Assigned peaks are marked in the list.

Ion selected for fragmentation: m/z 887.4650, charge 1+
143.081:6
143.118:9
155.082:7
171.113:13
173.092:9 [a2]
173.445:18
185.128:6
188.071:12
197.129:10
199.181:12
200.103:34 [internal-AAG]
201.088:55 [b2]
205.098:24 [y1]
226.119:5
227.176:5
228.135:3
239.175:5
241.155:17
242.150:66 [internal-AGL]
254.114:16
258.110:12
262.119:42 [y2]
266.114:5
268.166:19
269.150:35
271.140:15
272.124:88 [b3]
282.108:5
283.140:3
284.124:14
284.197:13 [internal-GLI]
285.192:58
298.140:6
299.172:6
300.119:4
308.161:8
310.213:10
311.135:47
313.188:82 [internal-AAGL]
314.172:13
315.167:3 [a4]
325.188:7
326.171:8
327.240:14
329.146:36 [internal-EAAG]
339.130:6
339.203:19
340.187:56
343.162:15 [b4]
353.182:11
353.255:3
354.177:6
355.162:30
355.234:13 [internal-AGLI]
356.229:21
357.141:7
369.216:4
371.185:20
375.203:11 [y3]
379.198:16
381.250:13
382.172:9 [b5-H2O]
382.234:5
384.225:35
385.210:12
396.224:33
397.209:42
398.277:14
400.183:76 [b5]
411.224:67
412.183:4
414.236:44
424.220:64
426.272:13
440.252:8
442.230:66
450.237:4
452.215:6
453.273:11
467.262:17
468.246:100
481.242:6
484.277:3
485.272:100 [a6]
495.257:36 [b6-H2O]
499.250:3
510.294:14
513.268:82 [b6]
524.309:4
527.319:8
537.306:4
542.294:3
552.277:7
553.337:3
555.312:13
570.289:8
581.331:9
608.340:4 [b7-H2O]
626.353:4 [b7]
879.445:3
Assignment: AEAAGLIGW (prob. 99%)
Mods: none
Monoisotopic mass: 886.4549 Da
Explained intensity: 39%
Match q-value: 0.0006
From protein: Nucleolar pre-ribosomal-associated protein 1 (URB1, O60287)
Location: 2116-2124
Taxon: Homo sapiens
Neutral mass: 886.458 Da
Residues the ladder does not order: A1-E2

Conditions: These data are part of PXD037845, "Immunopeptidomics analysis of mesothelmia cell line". Origin (species): Homo sapiens. Sample preparation did not include digestion with a protease. Acquired on Orbitrap Fusion.